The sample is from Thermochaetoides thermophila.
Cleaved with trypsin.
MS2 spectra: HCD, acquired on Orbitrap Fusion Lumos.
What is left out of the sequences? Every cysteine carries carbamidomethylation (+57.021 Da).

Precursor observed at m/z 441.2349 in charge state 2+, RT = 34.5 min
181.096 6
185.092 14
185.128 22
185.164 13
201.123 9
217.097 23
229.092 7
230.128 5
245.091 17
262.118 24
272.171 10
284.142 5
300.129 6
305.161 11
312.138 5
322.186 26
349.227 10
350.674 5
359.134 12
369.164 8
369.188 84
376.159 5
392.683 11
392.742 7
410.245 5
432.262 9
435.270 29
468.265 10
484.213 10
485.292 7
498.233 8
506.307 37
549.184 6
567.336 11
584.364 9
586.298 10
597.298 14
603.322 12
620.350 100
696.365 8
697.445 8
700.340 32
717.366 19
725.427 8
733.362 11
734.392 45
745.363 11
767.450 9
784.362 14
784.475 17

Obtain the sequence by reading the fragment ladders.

With m/z 441.2349 and charge 2+, the precursor has a neutral mass of 880.455 Da.

Starting from water plus a proton (19.018), the y series reads from the C-terminus:
y2 322.186: +303.168 = a gap that may be F + R (this step gives no order)
y3 435.270: +113.084 = L/I
y4 506.307: +71.037 = A
y5 620.350: +114.043 = N
y6 734.392: +114.042 = N
From the last y ion up to MH+: 147.07 = F

Series: b; read from: N-terminus; start: a proton (1.007):
b2 262.118: +261.111 = a gap that may be F + N (this step gives no order)
b3 376.159: +114.041 = N

Result: FNNAL{303.168}, incomplete where a mass is shown. Leu and Ile weigh the same, so both are written L.

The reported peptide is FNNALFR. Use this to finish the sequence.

FR accounts for the 303.168 gap (calc. 303.170).
Peptide mass: 880.456 Da (calculated).

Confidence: 99%
Marked peaks:
internal AL	185.128
internal NN	229.092
b2-NH3	245.091
b2	262.118
internal NNA	300.129
y2-NH3	305.161
y2	322.186
b3-NH3	359.134
b3	376.159
y3	435.270
y4	506.307
y5-NH3	603.322
y5	620.350
y6-NH3	717.366
y6	734.392